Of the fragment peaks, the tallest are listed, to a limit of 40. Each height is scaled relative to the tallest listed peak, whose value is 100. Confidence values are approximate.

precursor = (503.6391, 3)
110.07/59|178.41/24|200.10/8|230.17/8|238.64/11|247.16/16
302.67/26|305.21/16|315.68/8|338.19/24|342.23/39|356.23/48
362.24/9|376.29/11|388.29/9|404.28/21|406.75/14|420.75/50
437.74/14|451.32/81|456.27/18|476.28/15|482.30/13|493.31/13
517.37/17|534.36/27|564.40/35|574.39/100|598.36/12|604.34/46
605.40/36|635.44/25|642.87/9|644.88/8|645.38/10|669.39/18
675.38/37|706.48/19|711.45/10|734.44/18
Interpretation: (+304.21)-GNQAQAALK(+304.21)
Probability: 0.99
PTMs: a TMTpro tag on the N-terminus and a TMTpro tag on K9
Chemical formula: C53[13C]14H115N15[15N]4O19
Error: -0.9 ppm
Intensity explained: 29%
Backbone bonds with an ion: 8 of 8
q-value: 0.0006
Protein's organism: Homo sapiens
Order not shown by the fragments: none
Matched peaks: 305.21 intact tag; 362.24 b1; 451.32 y1; 476.28 b2; 564.40 y2; 604.34 b3; 635.44 y3; 675.38 b4; 706.48 y4

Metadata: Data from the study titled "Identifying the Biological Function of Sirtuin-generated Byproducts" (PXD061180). Sample organism: Homo sapiens. The sample: strain: HCT116; material: cell lysate; extract: soluble fraction after 48-58 °C heat gradient; multiplexed treatments: water control, O-acetyl-ADP-ribose, ADP-ribose, nicotinamide, NAD, AMP (1 mM each). The sample was digested using trypsin. Note that the data were acquired on Orbitrap Fusion Lumos with HCD fragmentation.